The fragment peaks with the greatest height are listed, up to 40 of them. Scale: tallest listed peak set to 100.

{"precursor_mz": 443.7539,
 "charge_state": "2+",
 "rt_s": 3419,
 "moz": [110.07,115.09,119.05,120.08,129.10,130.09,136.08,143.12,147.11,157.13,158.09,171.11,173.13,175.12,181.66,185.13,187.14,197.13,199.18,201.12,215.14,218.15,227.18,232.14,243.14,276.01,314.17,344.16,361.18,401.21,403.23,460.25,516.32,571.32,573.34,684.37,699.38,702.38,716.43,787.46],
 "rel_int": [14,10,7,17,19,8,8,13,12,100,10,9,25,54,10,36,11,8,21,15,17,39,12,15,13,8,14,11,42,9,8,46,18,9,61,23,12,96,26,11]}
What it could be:
- ALELVGER, probability 0.99
Modifications: none
Monoisotopic mass: 885.4920 Da
Mass error: +1.4 ppm
Bonds covered: 5 of 7
From protein: Uncharacterized HTH-type transcriptional regulator Rv3095 (Rv3095, P9WMG3)
Protein positions: 18-25
Species: Mycobacterium tuberculosis
Measured neutral mass: 885.493 Da
Order not shown by the fragments: A1-L2, G6-E7
Marked peaks:
- 175.12: y1 +R
- 361.18: y3 +GE
- 460.25: y4 +V
- 573.34: y5 +L
- 702.38: y6 +E
- 185.13: b2 +AL
- 314.17: b3 +E
- 158.09: y1-NH3
- 344.16: y3-NH3
- 684.37: y6-H2O
- 157.13: a2
- 215.14: LE-CO internal
- 243.14: LE internal

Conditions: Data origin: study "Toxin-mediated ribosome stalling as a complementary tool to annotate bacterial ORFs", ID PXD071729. Species of origin: Mycobacterium tuberculosis H37Rv. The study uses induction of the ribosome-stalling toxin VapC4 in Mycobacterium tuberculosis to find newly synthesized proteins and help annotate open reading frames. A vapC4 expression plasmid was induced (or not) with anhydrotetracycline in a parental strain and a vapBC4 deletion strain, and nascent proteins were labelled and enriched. Proteolytic enzyme: trypsin. Instrument = Orbitrap Eclipse.